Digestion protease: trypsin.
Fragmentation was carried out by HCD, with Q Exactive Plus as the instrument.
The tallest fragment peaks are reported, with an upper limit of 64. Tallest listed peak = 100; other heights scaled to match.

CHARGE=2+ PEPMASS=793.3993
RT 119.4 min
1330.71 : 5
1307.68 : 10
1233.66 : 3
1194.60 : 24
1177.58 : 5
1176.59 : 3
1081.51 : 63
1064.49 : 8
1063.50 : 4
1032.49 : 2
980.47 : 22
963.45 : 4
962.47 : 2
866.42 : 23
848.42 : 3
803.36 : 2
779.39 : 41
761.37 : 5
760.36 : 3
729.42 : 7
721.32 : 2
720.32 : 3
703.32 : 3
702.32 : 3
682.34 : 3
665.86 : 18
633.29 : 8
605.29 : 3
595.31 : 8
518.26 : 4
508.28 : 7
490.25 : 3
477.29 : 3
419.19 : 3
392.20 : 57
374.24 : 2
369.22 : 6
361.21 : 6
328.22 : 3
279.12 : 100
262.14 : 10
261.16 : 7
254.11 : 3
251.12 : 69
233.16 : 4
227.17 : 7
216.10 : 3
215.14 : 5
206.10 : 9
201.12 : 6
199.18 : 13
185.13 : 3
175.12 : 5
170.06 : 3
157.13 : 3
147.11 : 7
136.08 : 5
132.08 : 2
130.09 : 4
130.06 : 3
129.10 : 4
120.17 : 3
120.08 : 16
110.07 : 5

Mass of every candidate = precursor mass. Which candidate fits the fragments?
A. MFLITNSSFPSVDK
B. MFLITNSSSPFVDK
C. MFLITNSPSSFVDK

Choice C, MFLITNSPSSFVDK.

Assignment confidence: high
Fragment matches: 120.08 is immonium F, 129.10 is y1-H2O, 130.09 is y1-NH3, 147.11 is y1, 199.18 is internal-LI-CO, 215.14 is internal-IT, 216.10 is internal-TN, 227.17 is internal-LI, 233.16 is internal-FL-CO, 251.12 is a2, 261.16 is internal-FL, 262.14 is y2, 279.12 is b2, 328.22 is internal-LIT, 361.21 is y3, 374.24 is internal-FLI, 392.20 is b3, 419.19 is internal-PSSF, 508.28 is y4, 518.26 is internal-PSSFV, 595.31 is y5, 633.29 is internal-PSSFVD, 682.34 is y6, 779.39 is y7, 848.42 is y8-H2O, 866.42 is y8, 963.45 is y9-NH3, 980.47 is y9, 1063.50 is y10-H2O, 1064.49 is y10-NH3, 1081.51 is y10, 1176.59 is y11-H2O, 1177.58 is y11-NH3, 1194.60 is y11, 1307.68 is y12